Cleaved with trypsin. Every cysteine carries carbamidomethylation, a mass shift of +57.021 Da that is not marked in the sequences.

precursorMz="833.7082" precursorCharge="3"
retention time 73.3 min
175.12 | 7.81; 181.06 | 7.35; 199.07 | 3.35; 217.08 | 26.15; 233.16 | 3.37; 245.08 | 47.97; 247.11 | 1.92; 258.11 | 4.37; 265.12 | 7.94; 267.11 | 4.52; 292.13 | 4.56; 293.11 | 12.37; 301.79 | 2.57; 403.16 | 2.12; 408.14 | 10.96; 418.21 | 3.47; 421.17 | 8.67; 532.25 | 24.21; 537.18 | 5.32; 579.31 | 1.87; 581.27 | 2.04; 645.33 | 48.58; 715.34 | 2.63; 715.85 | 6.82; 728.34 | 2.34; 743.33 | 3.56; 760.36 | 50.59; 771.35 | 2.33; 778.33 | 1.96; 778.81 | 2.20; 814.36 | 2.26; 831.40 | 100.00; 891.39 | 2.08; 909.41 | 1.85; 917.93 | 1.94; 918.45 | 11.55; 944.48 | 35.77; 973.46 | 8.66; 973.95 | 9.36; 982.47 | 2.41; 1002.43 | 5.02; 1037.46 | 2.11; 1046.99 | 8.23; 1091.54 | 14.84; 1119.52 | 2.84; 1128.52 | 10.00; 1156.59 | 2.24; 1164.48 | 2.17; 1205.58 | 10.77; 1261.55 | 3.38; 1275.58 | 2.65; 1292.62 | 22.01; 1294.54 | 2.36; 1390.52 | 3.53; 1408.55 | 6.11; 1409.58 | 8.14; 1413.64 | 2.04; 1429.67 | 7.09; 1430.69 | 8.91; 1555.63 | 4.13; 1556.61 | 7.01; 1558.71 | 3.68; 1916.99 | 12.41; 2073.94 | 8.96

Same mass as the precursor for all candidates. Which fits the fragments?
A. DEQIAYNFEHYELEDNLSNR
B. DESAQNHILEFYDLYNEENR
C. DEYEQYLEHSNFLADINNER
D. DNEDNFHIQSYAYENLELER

Candidate C, DEYEQYLEHSNFLADINNER.

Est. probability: 99%
Matched peaks: a_2+ = 217.08, b_2+ = 245.08, y_4-NH3++ = 258.11, int. EY-CO = 265.12, int. EH = 267.11, int. QY = 292.13, int. EY = 293.11, int. YEQ-H2O = 403.16, b_3+ = 408.14, y_3+ = 418.21, int. YEQ = 421.17, y_4+ = 532.25, b_4+ = 537.18, y_5+ = 645.33, y_12++ = 715.34, y_6-NH3+ = 743.33, y_6+ = 760.36, y_13-NH3++ = 771.35, b_12++ = 778.33, y_7-NH3+ = 814.36, y_7+ = 831.40, y_15-NH3++ = 909.41, y_15++ = 917.93, y_8+ = 944.48, y_16-NH3++ = 973.46, y_9+ = 1091.54, y_18-NH3++ = 1119.52, y_10+ = 1205.58, y_11-NH3+ = 1275.58, y_11+ = 1292.62, b_10+ = 1294.54, b_11+ = 1408.55, y_12+ = 1429.67, b_12+ = 1555.63, y_13+ = 1558.71, y_17-H2O+ = 2073.94